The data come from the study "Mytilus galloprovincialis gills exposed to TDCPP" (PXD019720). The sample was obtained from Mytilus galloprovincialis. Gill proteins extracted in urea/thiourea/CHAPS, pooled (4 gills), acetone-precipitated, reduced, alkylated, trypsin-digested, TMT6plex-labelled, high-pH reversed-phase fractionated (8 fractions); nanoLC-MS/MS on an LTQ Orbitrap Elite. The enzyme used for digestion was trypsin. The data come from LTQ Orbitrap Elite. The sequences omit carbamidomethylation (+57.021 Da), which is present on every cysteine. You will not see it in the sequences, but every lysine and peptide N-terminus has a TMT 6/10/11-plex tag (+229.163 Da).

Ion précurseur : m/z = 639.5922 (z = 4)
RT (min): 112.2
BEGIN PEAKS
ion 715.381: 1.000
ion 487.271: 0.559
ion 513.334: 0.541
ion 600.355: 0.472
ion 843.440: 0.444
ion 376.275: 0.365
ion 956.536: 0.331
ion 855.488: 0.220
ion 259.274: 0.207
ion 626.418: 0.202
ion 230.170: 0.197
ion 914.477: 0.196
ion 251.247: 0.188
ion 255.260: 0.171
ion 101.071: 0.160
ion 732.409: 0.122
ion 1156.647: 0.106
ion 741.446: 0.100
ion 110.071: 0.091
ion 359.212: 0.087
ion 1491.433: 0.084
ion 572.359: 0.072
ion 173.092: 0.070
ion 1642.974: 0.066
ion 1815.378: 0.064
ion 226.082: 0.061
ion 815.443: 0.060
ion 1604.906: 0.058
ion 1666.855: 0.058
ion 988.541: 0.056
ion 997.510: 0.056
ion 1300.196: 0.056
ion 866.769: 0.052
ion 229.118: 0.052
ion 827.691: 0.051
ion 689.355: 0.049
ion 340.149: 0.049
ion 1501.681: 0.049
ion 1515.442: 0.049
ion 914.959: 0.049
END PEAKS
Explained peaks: 376.275 y1 +K, 513.334 y2 +H, 626.418 y3 +I, 741.446 y4 +D, 855.488 y5 +N, 956.536 y6 +T, 1156.647 y8 +SL, 359.212 b1 +E, 487.271 b2 +Q, 600.355 b3 +L, 715.381 b4 +D, 843.440 b5 +Q, 914.477 b6 +A, 997.510 b7-H2O, 572.359 a3, 815.443 a5, 173.092 AT internal, 229.118 LD internal, 101.071 imm. Q, 110.071 imm. H, 230.170 tag ion
Proposed sequence: EQLDQATAANQSLTNDIHK
Match probability: 99%
Other contenders: none close
PTMs: only the fixed ones
Elemental formula: C102[13C]8H181N29[15N]2O38
Calculated mass: 2554.3393 Da
Share of listed intensity explained: 78%
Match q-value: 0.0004
Protein's organism: Mytilus galloprovincialis
Measured neutral mass: 2554.340 Da